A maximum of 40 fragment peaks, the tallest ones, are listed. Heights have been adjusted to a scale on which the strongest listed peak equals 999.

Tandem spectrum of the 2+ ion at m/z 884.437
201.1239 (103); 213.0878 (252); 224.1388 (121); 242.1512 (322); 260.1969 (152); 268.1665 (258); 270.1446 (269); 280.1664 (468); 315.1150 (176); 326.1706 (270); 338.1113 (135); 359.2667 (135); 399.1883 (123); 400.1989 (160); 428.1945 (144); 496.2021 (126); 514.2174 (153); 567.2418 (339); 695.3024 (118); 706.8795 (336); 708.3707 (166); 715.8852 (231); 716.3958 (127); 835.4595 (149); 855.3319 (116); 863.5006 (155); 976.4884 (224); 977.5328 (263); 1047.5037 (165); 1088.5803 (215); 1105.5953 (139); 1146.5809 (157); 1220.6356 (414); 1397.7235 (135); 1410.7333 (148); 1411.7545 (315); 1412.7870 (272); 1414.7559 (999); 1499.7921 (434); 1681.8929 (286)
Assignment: VAS(+79.97)PLDQNGSFNVVIK (99%)
Modifications: phosphorylation on S3
Molecular formula: C75H123N20O27P
Explained intensity: 33%
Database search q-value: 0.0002
Organism: Homo sapiens
Assignments:
m/z 260.1969: y2
m/z 359.2667: y3
m/z 863.5006: y8
m/z 977.5328: y9
m/z 1105.5953: y10
m/z 1220.6356: y11
m/z 715.8852: y13++
m/z 338.1113: b3
m/z 1088.5803: y10-NH3
m/z 706.8795: y13-H2O++
m/z 1499.7921: y14-H3PO4
m/z 835.4595: precursor-H3PO4++
m/z 326.1706: internal PLD

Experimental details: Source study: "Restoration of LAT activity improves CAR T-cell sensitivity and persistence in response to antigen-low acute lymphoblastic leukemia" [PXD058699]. The sample derives from Homo sapiens. Proteolytic enzyme: trypsin. MS instrument: Q Exactive HF-X. The peak lists were processed by MaxQuant, which moves fragments of known charge to their 1+ m/z.